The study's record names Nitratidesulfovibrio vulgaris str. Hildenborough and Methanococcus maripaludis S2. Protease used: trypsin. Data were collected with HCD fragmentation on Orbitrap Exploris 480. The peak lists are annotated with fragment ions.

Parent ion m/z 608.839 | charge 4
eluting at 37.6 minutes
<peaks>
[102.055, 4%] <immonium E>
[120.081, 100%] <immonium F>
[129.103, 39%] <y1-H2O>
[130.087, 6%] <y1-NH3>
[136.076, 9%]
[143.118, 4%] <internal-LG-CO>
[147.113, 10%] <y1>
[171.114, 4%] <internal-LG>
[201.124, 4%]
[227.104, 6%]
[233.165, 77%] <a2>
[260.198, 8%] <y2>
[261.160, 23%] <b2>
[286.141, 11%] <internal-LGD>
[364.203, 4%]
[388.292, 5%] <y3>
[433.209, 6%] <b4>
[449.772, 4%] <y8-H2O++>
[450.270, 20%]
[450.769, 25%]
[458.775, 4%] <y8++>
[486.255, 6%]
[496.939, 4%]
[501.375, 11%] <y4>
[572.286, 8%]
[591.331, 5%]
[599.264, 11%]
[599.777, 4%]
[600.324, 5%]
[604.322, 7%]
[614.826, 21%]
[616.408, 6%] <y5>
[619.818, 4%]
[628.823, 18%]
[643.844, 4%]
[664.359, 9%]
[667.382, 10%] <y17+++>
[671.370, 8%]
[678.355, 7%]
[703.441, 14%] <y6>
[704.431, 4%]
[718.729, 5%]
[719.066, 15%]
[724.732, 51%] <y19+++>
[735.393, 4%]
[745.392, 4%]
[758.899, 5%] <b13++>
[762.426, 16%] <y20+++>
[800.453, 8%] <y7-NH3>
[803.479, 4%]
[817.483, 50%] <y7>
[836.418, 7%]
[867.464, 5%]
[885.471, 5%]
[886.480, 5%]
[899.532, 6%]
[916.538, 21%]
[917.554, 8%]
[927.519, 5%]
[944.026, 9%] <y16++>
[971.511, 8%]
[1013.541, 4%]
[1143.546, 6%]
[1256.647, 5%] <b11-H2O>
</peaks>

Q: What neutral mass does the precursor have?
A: 2431.327 Da, i.e. (m/z − 1.00728) × 4.

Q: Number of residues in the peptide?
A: 21 residues in total.

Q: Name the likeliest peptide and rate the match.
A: FLGDIDDKKLEEIVNSDLKIK (near certain)